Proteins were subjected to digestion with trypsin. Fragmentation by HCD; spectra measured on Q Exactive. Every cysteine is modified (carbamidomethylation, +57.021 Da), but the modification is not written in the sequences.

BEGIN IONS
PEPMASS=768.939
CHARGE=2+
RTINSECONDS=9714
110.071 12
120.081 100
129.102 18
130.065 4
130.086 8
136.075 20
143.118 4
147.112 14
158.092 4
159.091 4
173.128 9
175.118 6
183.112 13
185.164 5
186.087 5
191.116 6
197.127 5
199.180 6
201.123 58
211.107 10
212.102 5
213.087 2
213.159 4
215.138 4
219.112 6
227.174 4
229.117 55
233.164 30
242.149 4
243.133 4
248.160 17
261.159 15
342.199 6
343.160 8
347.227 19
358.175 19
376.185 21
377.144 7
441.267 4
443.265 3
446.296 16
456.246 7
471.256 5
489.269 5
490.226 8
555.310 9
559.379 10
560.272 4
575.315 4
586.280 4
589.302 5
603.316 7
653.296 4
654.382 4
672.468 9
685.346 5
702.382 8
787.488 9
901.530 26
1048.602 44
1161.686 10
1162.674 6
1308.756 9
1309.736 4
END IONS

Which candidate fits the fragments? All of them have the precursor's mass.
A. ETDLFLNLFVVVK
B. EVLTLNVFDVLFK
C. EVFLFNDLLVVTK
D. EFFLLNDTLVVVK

EVFLFNDLLVVTK (C).

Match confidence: 99%
Identified fragments:
| m/z | ion |
|---|---|
| 147.112 | y1 |
| 248.160 | y2 |
| 347.227 | y3 |
| 446.296 | y4 |
| 559.379 | y5 |
| 672.468 | y6 |
| 787.488 | y7 |
| 901.530 | y8 |
| 1048.602 | y9 |
| 1161.686 | y10 |
| 1308.756 | y11 |
| 229.117 | b2 |
| 376.185 | b3 |
| 489.269 | b4 |
| 129.102 | y1-H2O |
| 130.086 | y1-NH3 |
| 211.107 | b2-H2O |
| 358.175 | b3-H2O |
| 471.256 | b4-H2O |
| 201.123 | a2 |
| 185.164 | internal-LV-CO |
| 199.180 | internal-LL-CO |
| 213.159 | internal-LV |
| 227.174 | internal-LL |
| 233.164 | internal-FL-CO |
| 261.159 | internal-FL |
| 342.199 | internal-DLL |
| 343.160 | internal-NDL |
| 377.144 | internal-FND |
| 441.267 | internal-DLLV |
| 456.246 | internal-NDLL |
| 490.226 | internal-LFND |
| 120.081 | immonium F |